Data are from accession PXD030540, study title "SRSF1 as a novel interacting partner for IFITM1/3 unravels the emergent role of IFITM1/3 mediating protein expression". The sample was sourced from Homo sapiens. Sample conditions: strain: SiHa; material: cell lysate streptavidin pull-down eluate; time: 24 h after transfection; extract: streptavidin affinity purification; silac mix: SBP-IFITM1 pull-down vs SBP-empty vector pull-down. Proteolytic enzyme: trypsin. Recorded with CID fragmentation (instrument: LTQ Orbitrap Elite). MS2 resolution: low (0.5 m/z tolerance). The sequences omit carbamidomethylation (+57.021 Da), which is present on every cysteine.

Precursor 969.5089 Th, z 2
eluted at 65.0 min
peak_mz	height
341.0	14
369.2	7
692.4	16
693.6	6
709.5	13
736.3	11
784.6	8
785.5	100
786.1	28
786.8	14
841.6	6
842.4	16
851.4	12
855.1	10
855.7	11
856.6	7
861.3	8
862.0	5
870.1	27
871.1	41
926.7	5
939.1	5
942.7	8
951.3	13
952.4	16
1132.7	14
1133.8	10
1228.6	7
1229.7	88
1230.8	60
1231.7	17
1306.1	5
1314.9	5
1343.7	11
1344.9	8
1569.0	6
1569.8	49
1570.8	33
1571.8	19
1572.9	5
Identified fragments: y5 at 736.3, y6 at 851.4, y9 at 1132.7, y10 at 1229.7, y11 at 1343.7, y13 at 1569.8, y13²⁺ at 785.5, y14²⁺ at 842.4, b4 at 369.2, b7 at 709.5, b7-NH3 at 692.4, b7-NH3 isotope at 693.6, y9 isotope at 1133.8, y10 isotope at 1230.8, y11 isotope at 1344.9, y13 isotope at 1570.8
Call: LAALPENPPAIDWAYYK(+6)
Reliability: probable
Molecular formula: C87[13C]6H134N20O25
Monoisotopic mass: 1937.0030 Da
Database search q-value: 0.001